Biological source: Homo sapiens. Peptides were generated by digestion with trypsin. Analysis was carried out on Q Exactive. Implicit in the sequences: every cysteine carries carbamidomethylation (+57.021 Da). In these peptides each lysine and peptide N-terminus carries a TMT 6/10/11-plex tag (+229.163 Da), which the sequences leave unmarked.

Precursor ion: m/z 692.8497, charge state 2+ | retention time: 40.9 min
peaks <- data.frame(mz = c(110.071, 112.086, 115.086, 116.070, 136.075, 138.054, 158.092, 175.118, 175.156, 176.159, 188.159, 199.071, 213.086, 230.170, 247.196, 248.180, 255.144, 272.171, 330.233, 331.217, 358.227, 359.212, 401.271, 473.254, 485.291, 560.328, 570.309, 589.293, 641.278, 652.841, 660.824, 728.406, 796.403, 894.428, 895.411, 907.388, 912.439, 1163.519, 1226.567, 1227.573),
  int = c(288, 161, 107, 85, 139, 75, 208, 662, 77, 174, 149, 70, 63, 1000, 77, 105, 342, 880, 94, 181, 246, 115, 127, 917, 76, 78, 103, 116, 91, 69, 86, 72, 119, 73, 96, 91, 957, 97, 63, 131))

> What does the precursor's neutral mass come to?
1383.685 Da, from (m/z − 1.00728) × 2.

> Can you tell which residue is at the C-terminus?
That is arginine (R).

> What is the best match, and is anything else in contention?
QDPPETSEPR, very high

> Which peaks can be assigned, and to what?
112.086 (imm(R-NH3)) | 158.092 (y1-NH3) | 175.118 (y1) | 213.086 (int DP) | 230.170 (tag ion) | 255.144 (y2-NH3) | 272.171 (y2) | 330.233 (a1) | 358.227 (b1) | 473.254 (b2) | 570.309 (b3) | 589.293 (y5) | 641.278 (int PPETSE) | 796.403 (b5) | 894.428 (y8-H2O) | 895.411 (y8-NH3) | 912.439 (y8)

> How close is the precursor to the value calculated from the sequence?
By calculation the m/z is 692.8489, which means an error of +1.1 ppm.

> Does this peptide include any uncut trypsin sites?
Zero.